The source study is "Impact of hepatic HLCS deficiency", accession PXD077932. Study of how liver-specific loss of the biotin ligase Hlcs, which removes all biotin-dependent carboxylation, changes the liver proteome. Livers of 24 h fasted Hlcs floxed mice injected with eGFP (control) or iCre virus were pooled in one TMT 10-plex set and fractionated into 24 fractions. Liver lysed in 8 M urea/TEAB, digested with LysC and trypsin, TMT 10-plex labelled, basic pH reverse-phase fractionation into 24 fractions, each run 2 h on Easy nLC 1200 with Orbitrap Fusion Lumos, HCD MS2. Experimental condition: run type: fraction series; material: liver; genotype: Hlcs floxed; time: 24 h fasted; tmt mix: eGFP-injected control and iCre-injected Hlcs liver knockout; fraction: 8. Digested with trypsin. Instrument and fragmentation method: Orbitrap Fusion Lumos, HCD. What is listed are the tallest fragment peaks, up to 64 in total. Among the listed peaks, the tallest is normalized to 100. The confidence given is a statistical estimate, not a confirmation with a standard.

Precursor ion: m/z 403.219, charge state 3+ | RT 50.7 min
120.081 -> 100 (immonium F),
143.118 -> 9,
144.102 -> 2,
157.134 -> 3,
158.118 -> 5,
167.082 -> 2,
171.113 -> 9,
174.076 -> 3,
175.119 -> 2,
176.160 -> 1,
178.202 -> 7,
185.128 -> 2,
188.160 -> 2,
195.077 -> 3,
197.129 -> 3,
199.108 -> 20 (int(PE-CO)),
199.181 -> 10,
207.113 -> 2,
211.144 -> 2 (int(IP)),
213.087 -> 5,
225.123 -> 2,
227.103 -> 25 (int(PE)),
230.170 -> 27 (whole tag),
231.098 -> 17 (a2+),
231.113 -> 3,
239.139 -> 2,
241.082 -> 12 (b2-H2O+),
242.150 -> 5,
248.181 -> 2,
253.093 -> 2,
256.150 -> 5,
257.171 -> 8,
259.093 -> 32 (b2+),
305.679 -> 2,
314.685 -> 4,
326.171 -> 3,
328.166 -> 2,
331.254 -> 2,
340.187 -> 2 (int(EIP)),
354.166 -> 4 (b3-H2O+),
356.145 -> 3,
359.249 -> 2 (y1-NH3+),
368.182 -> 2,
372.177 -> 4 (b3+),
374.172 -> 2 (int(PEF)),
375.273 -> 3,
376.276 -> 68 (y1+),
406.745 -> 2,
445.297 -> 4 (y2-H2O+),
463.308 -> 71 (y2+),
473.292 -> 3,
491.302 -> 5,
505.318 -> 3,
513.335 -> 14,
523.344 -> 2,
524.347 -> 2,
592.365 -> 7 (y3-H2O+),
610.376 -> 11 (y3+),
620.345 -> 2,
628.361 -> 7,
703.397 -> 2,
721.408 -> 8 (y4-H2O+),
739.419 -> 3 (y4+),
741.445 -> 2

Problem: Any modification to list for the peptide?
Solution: Yes. Modification(s): a TMT 6/10/11-plex tag on K8.

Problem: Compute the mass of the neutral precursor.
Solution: Take the m/z, subtract 1.00728, multiply what remains by 3, and you get 1206.635 Da.

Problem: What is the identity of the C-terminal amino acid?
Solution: Lysine, symbol K.

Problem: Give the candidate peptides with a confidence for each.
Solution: EEIPEFSK(tmt)
Probability: 99%